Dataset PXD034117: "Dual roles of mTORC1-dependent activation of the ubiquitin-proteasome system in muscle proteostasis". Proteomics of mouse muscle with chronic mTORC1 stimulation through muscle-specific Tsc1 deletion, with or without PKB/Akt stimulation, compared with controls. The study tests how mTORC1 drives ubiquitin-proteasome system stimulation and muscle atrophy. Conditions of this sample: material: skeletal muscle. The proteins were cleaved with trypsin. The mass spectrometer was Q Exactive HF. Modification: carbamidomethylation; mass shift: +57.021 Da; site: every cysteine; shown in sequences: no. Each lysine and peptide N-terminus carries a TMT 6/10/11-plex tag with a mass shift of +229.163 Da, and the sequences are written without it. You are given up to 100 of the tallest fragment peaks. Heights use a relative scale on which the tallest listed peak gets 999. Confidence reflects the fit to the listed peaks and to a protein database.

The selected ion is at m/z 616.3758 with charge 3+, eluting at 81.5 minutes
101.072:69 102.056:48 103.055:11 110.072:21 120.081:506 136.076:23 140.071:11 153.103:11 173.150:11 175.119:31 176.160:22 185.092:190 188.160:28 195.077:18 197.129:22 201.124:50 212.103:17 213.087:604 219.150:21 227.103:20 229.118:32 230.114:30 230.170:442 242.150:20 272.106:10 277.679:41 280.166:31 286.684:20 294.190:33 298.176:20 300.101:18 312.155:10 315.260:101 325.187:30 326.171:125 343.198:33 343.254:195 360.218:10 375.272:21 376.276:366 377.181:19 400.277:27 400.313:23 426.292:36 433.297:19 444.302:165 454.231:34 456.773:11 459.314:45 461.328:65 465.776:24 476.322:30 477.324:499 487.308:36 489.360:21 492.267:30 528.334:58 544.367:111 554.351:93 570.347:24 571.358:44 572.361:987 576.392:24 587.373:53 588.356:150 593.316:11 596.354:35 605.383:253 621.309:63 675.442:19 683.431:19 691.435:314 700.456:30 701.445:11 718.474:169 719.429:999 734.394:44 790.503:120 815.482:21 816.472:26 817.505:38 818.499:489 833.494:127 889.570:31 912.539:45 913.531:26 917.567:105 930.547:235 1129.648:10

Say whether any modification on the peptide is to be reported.
The answer is no.

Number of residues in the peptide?
12 amino acid residues.

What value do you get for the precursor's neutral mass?
Taking the proton mass 1.00728 off the m/z and then multiplying by 3 gives 1846.106 Da.

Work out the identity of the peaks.
376.28 y1 +K, 477.32 y2 +T, 605.38 y3 +Q, 718.47 y4 +L, 833.49 y5 +D, 930.55 y6 +P, 465.78 y6++, 343.25 b1 +I, 444.30 b2 +T, 572.36 b3 +Q, 719.43 b4 +F, 818.50 b5 +V, 917.57 b6 +V, 1129.65 b8 +PD, 459.31 y2-H2O, 587.37 y3-H2O, 588.36 y3-NH3, 294.19 y3-H2O++, 700.46 y4-H2O, 701.45 y4-NH3, 815.48 y5-H2O, 816.47 y5-NH3, 912.54 y6-H2O, 456.77 y6-H2O++, 426.29 b2-H2O, 554.35 b3-H2O, 315.26 a1, 544.37 a3, 691.44 a4, 790.50 a5, 889.57 a6, 185.09 internal PD-CO, 197.13 internal VP, 201.12 internal DL-CO, 212.10 internal TQ-H2O, 213.09 internal PD, 229.12 internal DL, 230.11 internal TQ, 242.15 internal LQ, 312.16 internal VPD, 325.19 internal LQT-H2O, 326.17 internal PDL, 343.20 internal LQT, 377.18 internal TQF, 454.23 internal PDLQ, 101.07 Q immonium, 120.08 F immonium, 230.17 tag ion

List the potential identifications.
{"ITQFVVPDLQTK": "confident"}

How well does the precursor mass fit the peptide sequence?
The calculated value is m/z 616.3729, and the resulting error is +4.6 ppm.

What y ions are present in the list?
y1, y2, y3, y4, y5 and y6.

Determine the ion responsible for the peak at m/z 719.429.
m/z 719.429 is b4: the first 4 residues (ITQF), charge 1+.